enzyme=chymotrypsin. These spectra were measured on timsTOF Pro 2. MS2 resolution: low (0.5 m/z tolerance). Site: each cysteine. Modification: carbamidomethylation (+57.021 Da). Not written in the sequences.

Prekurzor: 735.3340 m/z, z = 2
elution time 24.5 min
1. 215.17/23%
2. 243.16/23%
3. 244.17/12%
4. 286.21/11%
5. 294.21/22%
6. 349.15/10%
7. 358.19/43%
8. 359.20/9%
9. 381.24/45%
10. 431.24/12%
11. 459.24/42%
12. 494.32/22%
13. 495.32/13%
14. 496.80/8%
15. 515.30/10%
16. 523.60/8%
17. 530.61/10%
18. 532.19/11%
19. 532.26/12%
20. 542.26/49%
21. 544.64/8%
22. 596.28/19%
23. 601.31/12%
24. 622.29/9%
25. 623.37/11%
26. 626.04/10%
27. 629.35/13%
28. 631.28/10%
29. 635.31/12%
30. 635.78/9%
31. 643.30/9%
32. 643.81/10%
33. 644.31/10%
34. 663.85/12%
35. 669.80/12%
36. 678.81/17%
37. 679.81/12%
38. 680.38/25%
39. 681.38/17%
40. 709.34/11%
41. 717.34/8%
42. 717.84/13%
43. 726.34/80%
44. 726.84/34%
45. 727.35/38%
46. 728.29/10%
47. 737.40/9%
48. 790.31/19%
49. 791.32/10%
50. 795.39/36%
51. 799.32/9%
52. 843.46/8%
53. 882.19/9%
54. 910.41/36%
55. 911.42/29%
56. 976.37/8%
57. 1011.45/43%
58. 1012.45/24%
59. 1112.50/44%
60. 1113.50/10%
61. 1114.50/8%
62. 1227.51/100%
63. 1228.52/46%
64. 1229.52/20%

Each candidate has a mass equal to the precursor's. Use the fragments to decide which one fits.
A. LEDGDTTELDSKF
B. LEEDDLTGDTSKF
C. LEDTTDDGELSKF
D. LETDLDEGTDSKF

C (LEDTTDDGELSKF). b and y ions that find a matching peak: 9 for A, 5 for B, 16 for C and 7 for D.

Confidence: very high
Assignments:
  1227.51 y11
  726.34 prec-H2O++
  542.26 b5-H2O
  1228.52 y11 13C
  381.24 y3
  1112.50 y10
  358.19 b3
  1011.45 y9
  459.24 b4
  795.39 y7
  910.41 y8
  680.38 y6
  1012.45 y9 13C
  243.16 b2
  215.17 a2
  494.32 y4
  294.21 y2
  790.31 b7
  678.81 y12++
  431.24 a4
  532.26 a5
  623.37 y5
  1113.50 y10 13C
  791.32 b7 13C
  359.20 b3 13C
  976.37 b9